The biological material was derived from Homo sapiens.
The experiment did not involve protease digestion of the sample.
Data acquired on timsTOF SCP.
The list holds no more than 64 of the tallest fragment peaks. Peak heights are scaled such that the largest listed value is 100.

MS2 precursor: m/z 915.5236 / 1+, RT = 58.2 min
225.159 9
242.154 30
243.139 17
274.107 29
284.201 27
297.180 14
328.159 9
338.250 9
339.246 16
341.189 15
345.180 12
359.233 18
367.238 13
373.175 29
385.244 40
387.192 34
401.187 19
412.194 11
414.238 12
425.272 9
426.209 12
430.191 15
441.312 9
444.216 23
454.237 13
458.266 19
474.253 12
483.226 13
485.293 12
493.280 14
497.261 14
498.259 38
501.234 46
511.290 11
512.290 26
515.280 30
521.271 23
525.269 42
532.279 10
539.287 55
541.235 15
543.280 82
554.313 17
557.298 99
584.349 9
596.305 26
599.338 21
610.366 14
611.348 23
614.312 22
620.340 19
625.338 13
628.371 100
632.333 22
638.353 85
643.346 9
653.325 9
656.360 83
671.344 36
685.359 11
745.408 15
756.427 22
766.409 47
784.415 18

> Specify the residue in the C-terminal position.
Leucine or isoleucine (L/I)

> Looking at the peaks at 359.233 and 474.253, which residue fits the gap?
The spacing comes out at 115.020. That corresponds to aspartate (D), residue mass 115.027.

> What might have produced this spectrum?
GLLTGDVQL
Certainty: very high, 99%

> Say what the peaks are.
- a7, 628.371
- b6, 557.298
- b7-H2O, 638.353
- b7, 656.360
- b6-H2O, 539.287
- b8-H2O, 766.409
- b4, 385.244
- int LTGD, 387.192
- y2-H2O, 242.154
- int TGD, 274.107
- int TGDV, 373.175
- b3, 284.201
- a8, 756.427
- y6-H2O, 614.312
- y6, 632.333
- y3, 359.233
- b8, 784.415
- y7, 745.408
- b4-H2O, 367.238
- y4, 474.253

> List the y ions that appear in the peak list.
y3, y4, y6 and y7.